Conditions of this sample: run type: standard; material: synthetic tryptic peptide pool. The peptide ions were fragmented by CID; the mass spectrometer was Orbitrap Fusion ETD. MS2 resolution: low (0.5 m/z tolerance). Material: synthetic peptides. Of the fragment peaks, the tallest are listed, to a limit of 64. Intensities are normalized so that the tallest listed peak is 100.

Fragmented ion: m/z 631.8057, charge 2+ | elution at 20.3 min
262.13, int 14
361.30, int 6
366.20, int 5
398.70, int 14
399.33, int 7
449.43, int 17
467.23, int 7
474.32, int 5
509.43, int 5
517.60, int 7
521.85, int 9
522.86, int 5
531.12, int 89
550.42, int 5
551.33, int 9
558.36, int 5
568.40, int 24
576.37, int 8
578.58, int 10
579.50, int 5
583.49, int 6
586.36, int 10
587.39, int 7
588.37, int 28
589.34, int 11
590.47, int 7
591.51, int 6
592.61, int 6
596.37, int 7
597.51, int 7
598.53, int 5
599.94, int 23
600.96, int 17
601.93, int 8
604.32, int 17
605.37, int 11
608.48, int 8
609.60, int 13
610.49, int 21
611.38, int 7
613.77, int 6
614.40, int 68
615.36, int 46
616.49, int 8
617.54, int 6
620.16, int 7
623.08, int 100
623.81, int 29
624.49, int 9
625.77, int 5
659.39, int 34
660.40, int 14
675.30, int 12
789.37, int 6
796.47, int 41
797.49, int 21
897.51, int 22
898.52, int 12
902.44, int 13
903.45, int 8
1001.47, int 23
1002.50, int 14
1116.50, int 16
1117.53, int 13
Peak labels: 262.13: y2 +DK, 361.30: y3 +V, 474.32: y4 +L, 588.37: y5 +N, 659.39: y6 +A, 796.47: y7 +H, 398.70: y7++, 897.51: y8 +T, 449.43: y8++, 531.12: y9++ +Y, 366.20: b3 +SDY, 467.23: b4 +T, 604.32: b5 +H, 675.30: b6 +A, 789.37: b7 +N, 902.44: b8 +L, 1001.47: b9 +V, 1116.50: b10 +D, 576.37: a5, 623.08: precursor-H2O++, 589.34: y5 M+1, 660.40: y6 M+1, 797.49: y7 M+1, 898.52: y8 M+1, 903.45: b8 M+1, 1002.50: b9 M+1, 1117.53: b10 M+1
Matches: {"SDYTHANLVDK": "high, 99%"}
Mods: none
Elemental formula: C54H83N15O20
Monoisotopic mass: 1261.5939 Da
Mass error: +2.3 ppm
Precursor neutral mass: 1261.597 Da
Order not fixed by the main ion series: S1-D2